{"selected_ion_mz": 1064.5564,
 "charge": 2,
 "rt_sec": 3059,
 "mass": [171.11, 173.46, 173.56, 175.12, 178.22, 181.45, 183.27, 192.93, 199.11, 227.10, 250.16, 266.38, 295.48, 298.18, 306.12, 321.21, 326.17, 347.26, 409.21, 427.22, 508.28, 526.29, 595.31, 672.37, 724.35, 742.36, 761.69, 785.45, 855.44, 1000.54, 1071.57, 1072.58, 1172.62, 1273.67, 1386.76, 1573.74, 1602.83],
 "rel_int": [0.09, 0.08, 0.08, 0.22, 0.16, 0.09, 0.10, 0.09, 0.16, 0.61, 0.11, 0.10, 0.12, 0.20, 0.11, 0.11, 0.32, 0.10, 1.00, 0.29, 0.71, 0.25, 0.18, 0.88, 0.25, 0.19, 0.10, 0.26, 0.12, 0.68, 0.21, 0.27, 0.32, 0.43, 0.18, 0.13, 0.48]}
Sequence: [Delta:H(2)C(2)]-EAVTVSELTTASQLPASLER - 90%
Monoisotopic mass: 2127.1059 Da
Precursor error: -3.6 ppm
Share of listed intensity explained: 85%
Backbone bonds with an ion: 12 of 19
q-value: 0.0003
Source protein: Glycine dehydrogenase (decarboxylating) (gcvP, A5FMT0)
Measured neutral mass: 2127.098 Da
Order taken from the database: E1-A2, S6-E7, S12-Q13, P15-E19
Marked peaks: y1 = 175.12; y6 = 672.37; y7 = 785.45; y9 = 1000.54; y10 = 1071.57; y11 = 1172.62; y12 = 1273.67; y13 = 1386.76; y15 = 1602.83; b2 = 227.10; b3 = 326.17; b4 = 427.22; b5 = 526.29; b7 = 742.36; b8 = 855.44; b4-H2O = 409.21; b5-H2O = 508.28; b6-H2O = 595.31; b7-H2O = 724.35; a2 = 199.11; a3 = 298.18; AV internal = 171.11; y10 iso1 = 1072.58

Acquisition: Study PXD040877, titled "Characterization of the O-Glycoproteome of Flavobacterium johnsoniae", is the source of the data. The sample was obtained from Flavobacterium johnsoniae UW101. Conditions of this sample: strain: UW101; extract: SDS-PAGE gel bands, trypsin digest. Enzyme: trypsin. Spectra were acquired on Orbitrap Fusion Lumos.